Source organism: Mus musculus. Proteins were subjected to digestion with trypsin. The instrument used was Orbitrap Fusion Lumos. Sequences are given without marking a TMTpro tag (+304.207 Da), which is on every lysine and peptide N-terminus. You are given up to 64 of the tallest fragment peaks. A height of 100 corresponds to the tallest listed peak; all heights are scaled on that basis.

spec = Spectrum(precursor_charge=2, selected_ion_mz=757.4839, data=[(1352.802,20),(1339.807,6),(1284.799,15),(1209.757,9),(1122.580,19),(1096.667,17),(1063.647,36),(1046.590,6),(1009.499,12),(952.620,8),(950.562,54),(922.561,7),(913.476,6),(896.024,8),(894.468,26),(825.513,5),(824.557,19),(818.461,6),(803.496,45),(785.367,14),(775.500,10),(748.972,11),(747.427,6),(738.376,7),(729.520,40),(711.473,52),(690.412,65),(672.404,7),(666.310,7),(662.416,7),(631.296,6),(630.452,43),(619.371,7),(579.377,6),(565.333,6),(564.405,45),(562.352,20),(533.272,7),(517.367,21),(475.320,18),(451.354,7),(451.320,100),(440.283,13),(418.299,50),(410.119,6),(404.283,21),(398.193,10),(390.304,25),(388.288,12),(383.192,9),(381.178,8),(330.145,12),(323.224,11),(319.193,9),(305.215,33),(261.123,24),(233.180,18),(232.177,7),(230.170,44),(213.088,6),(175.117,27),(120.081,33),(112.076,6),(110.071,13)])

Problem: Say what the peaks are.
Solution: y1 (451.320) | y2 (564.405) | y3 (711.473) | y4 (824.557) | y5 (952.620) | y7 (1096.667) | b1 (418.299) | b2 (475.320) | b3 (562.352) | b4 (690.412) | b5 (803.496) | b6 (950.562) | b7 (1063.647) | b4-H2O (672.404) | a1 (390.304) | a4 (662.416) | a5 (775.500) | p-NH3^2 (748.972) | immonium F (120.081) | intact tag (305.215)

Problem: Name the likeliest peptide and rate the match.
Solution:
  LGSQIFIK - secure

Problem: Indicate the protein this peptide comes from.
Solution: Tight junction protein 2 (Tjp2, Q9Z0U1), residues 303 to 310; number of other genes with the same peptide: 1.

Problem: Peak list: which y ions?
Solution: y1, y2, y3, y4, y5 and y7.